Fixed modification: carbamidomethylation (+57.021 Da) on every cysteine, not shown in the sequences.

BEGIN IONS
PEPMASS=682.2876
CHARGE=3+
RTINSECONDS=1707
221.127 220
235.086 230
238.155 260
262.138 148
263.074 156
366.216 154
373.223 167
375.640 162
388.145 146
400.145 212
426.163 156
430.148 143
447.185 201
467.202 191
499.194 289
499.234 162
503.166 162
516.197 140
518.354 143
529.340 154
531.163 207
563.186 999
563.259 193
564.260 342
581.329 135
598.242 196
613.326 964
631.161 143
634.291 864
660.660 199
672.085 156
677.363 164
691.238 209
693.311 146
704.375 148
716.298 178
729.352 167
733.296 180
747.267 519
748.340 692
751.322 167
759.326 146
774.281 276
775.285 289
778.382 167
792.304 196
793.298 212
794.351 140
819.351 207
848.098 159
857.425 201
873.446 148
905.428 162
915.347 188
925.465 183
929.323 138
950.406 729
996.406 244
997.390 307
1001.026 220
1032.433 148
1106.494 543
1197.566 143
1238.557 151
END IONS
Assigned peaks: 563.259 [y4+], 634.291 [y5+ +A], 748.340 [y6+ +N], 950.406 [y8+ +DS], 1106.494 [y10+ +GV], 563.186 [b4+], 691.238 [b5+ +Q], 792.304 [b6+ +T], 996.406 [b8+ +FG], 1032.433 [y9-NH3+], 235.086 [b2-H2O+], 499.194 [b4-CH4SO+], 774.281 [b6-H2O+], 775.285 [b6-NH3+], 388.145 [b6-NH3++], 733.296 [b13-NH3++]
Assignment: HDYM[Oxidation]QTFGVDSNADICR 0.99
Modifications: oxidation on M4 | Elemental formula: C84H125N25O31S2 | Theoretical neutral mass: 2043.8415 Da | Precursor error: -0.2 ppm | Explained intensity: 39% | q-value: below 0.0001 | From protein: Ribonucleoside-diphosphate reductase subunit beta (CCNA_00261, A0A0H3C4U9)

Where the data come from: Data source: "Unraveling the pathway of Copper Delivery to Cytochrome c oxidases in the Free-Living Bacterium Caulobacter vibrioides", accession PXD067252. Sample species: Caulobacter vibrioides NA1000. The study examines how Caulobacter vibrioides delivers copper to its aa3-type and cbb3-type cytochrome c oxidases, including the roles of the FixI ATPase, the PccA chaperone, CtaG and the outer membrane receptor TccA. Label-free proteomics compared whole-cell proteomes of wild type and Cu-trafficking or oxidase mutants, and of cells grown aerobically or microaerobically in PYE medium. Experimental condition: strain: NA1000; material: whole cells. Enzymatic digestion was performed using trypsin. These spectra were measured on timsTOF Pro.